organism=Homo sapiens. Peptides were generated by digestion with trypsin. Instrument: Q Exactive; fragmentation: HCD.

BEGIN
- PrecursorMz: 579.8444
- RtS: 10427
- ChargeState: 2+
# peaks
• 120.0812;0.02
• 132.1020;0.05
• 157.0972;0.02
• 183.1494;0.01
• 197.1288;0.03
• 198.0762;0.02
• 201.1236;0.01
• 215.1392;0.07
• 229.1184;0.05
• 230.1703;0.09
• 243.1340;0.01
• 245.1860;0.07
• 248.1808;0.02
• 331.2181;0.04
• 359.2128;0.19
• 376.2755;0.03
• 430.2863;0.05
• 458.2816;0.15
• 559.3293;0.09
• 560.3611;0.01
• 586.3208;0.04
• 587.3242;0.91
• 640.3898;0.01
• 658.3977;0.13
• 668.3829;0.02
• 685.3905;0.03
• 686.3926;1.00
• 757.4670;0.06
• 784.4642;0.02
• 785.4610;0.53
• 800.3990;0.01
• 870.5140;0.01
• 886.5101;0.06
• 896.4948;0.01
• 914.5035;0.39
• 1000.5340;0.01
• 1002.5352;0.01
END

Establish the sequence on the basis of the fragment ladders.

Precursor at m/z 579.8444 and 2+, hence neutral mass 1157.674 Da.

For the b series, read from the N-terminus and start from a proton (1.007):
b1 359.2128: +358.2055 = E with the terminal +229.16
b2 458.2816: +99.0688 = V
b3 587.3242: +129.0426 = E
b4 686.3926: +99.0684 = V
b5 785.4610: +99.0684 = V
b6 914.5035: +129.0425 = E
MH+ less water exceeds the last b ion by 226.17, corresponding to perhaps L/I + L/I

That gives (tmt)-EVEVVE<226.17>; these steps do not settle the rest.

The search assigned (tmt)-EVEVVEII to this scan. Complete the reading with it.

226.17 Da is II, whose residues add up to 226.168.
Its calculated mass is 1157.675 Da, and the precursor gives 1157.674.

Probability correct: 99%
Fragment assignments: 132.1020: y1, 201.1236: VE-CO internal, 215.1392: EI-CO internal, 229.1184: VE internal, 230.1703: whole tag, 243.1340: EI internal, 245.1860: y2, 331.2181: a1, 359.2128: b1, 430.2863: a2, 458.2816: b2, 559.3293: a3, 587.3242: b3, 658.3977: a4, 668.3829: b4-H2O, 686.3926: b4, 757.4670: a5, 785.4610: b5, 886.5101: a6, 896.4948: b6-H2O, 914.5035: b6